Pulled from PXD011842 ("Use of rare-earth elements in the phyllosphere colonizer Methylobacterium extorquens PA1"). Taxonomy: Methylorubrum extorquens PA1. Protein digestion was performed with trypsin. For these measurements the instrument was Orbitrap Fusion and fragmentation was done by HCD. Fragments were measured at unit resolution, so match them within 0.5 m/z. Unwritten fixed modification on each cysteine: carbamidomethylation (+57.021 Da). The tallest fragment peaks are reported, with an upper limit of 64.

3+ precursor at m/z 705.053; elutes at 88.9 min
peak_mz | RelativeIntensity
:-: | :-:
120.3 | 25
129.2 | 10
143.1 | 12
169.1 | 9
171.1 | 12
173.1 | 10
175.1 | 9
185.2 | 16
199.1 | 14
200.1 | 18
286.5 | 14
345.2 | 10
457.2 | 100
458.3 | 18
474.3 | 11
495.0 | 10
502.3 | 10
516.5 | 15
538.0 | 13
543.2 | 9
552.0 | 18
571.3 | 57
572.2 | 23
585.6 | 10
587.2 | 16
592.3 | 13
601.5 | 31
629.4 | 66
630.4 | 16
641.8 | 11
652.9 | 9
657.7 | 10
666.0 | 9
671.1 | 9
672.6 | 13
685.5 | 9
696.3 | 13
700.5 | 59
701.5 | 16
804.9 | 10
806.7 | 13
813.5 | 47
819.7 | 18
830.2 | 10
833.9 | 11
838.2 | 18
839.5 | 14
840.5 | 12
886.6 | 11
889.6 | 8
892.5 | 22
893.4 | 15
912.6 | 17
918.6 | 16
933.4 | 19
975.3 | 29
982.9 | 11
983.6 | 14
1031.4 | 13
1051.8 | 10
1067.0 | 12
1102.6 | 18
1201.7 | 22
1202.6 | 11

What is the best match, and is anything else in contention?
1. LRDLGLTDFAVVLAGDPQGR - secure, 99%

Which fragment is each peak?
{"y1+": 175.1, "y4+": 457.2, "y6+": 629.4, "y7+": 700.5, "y8+": 813.5, "y9+": 912.6, "b9+": 1031.4, "b9++": 516.5, "b10+": 1102.6, "b10++": 552.0, "b11+": 1201.7, "b11++": 601.5, "F immonium": 120.3, "y4+ iso1": 458.3, "y6+ iso1": 630.4, "y7+ iso1": 701.5, "b11+ iso1": 1202.6}